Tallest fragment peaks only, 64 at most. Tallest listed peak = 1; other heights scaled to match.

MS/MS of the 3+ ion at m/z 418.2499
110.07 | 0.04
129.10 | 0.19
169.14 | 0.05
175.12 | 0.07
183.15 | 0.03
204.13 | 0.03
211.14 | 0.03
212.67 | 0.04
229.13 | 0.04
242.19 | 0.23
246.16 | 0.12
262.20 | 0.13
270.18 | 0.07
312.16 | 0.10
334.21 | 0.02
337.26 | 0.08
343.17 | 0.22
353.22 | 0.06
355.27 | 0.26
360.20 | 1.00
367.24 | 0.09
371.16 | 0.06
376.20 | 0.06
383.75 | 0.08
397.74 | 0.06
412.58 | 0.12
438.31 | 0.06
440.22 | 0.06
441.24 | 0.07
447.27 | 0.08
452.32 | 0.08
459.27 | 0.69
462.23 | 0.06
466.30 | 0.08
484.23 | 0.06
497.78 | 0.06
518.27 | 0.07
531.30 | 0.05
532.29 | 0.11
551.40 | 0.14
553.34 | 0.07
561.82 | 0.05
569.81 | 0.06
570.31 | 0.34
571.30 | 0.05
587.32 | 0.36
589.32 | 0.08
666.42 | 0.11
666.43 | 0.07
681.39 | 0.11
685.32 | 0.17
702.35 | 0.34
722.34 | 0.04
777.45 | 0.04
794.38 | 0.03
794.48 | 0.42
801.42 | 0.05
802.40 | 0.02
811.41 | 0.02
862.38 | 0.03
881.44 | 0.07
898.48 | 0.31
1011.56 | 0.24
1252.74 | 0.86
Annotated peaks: 246.16 y2 +AR, 360.20 y3 +N, 459.27 y4 +V, 587.32 y5 +Q, 702.35 y6 +D, 801.42 y7 +V, 898.48 y8 +P, 1011.56 y9 +I, 242.19 b2 +LK, 355.27 b3 +I, 452.32 b4 +P, 551.40 b5 +V, 666.42 b6 +D, 794.48 b7 +Q, 397.74 b7^2, 343.17 y3-17, 570.31 y5-17, 685.32 y6-17, 881.44 y8-17, 497.78 y9-17^2, 561.82 y10-17^2, 337.26 b3-18, 777.45 b7-17, 531.30 b10-17^2, 412.58 prec-17^3, 1252.74 prec, 211.14 IP internal, 312.16 PVD internal, 438.31 KIPV internal
Putative peptide: LKIPVDQVNAR (0.99)
PTMs: none | Theoretical neutral mass: 1251.7299 Da | Precursor error: -1.6 ppm | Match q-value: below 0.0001 | Source protein: Sodium/potassium-transporting ATPase subunit alpha (ATP1A4, A0A344X2S4) | Position in protein: 655-665 | Protein's organism: Sus scrofa | Observed mass: 1251.728 Da | Order not fixed by the main ion series: L1-K2, A10-R11

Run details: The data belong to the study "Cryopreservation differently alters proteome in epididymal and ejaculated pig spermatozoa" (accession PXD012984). The sample comes from Sus scrofa domesticus. The digestion used trypsin. Instrument of acquisition: TripleTOF 5600.